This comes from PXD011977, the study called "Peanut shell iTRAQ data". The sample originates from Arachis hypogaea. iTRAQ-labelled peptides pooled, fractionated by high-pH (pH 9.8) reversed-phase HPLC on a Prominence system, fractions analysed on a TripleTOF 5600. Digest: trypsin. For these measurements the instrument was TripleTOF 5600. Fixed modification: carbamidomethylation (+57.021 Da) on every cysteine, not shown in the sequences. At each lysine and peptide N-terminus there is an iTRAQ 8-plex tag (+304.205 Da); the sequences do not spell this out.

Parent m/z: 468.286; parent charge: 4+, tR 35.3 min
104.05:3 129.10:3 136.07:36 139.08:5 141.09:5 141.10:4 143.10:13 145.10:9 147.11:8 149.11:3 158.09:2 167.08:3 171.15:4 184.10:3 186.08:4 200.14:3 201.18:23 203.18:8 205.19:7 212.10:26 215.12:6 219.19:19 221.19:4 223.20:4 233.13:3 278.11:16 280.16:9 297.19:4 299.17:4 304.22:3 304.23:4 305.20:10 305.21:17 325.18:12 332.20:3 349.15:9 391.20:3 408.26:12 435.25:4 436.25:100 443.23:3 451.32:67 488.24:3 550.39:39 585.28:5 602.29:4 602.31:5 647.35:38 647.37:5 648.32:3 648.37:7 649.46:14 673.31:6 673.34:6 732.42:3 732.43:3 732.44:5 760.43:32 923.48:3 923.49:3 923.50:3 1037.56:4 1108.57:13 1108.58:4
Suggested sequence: MPNIYNALVVK
Match probability: 99%
Molecular formula: C72[13C]14H144N20[15N]2O21S; Intensity explained: 65%; Cleavages seen: 8 of 10; Stretches of unproven order: P2-N3, N6-A7
Peak assignments: 436.25 b1; 451.32 y1; 550.39 y2; 647.35 b3; 136.07 Y immonium; 760.43 b4; 212.10 internal-PN; 305.21 intact tag; 278.11 internal-YN; 649.46 y3; 1108.57 b7; 408.26 a1; 325.18 internal-PNI; 349.15 internal-YNA; 602.29 internal-PNIYN; 299.17 internal-NAL; 391.20 internal-NIY; 732.43 a4; 104.05 M immonium; 923.49 b5